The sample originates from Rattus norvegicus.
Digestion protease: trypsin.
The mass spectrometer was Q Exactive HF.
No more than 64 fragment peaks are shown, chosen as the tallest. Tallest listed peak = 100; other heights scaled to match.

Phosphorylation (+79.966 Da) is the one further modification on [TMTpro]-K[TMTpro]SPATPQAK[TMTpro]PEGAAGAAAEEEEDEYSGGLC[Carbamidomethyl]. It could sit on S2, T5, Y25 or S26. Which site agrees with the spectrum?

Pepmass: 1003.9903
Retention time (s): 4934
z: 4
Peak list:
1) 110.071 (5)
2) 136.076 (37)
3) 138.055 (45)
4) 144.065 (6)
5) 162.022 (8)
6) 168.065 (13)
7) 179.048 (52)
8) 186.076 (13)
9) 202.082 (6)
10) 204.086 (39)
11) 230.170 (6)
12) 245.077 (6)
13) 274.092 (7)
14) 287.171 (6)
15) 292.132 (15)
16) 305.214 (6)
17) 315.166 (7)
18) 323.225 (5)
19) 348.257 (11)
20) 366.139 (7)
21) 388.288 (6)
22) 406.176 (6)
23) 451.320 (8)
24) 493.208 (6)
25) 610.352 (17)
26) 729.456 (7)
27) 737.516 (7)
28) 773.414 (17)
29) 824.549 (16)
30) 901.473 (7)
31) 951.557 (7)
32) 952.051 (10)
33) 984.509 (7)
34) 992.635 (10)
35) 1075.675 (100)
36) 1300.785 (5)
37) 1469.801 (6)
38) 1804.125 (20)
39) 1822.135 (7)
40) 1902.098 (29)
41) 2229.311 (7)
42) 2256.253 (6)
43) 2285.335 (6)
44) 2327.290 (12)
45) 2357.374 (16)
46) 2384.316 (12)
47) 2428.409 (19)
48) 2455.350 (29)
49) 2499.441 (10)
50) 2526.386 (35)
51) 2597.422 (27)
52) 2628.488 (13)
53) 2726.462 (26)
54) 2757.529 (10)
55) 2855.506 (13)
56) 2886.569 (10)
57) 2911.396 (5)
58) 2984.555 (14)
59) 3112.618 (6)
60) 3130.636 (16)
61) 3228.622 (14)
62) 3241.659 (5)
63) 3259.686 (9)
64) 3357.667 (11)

Assigned site T5: [TMTpro]-K[TMTpro]SPAT[Phospho]PQAK[TMTpro]PEGAAGAAAEEEEDEYSGGLC[Carbamidomethyl]. What is seen for b2 at 824.549 and b4 at 992.635 fits T5 and does not fit S2. Ion(s) b9 at 1902.098, b16 at 2455.350 and b17 at 2526.386: match for T5, no match for Y25. Placement on T5 fits b9 at 1902.098, b16 at 2455.350 and b17 at 2526.386; placement on S26 does not.

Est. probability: 99%
Explained peaks:
* 136.076 = imm. Y
* 179.048 = y1
* 202.082 = internal-SGG
* 245.077 = internal-ED
* 292.132 = y2
* 305.214 = intact tag
* 315.166 = internal-SGGL
* 406.176 = y4
* 493.208 = y5
* 729.456 = internal-PQAK[TMTpro]
* 737.516 = b1
* 824.549 = b2
* 951.557 = b9 2+
* 952.051 = b9 2+ isotope
* 992.635 = b4
* 1075.675 = b5-H3PO4
* 1300.785 = b7-H3PO4
* 1469.801 = b8
* 1804.125 = b9-H3PO4
* 1902.098 = b9
* 2229.311 = b14-H3PO4
* 2256.253 = b13
* 2327.290 = b14
* 2357.374 = b16-H3PO4
* 2384.316 = b15
* 2428.409 = b17-H3PO4
* 2455.350 = b16
* 2499.441 = b18-H3PO4
* 2526.386 = b17
* 2597.422 = b18
* 2628.488 = b19-H3PO4
* 2726.462 = b19
* 2757.529 = b20-H3PO4
* 2855.506 = b20
* 2886.569 = b21-H3PO4
* 2984.555 = b21
* 3130.636 = b23-H3PO4
* 3228.622 = b23
* 3259.686 = b24-H3PO4
* 3357.667 = b24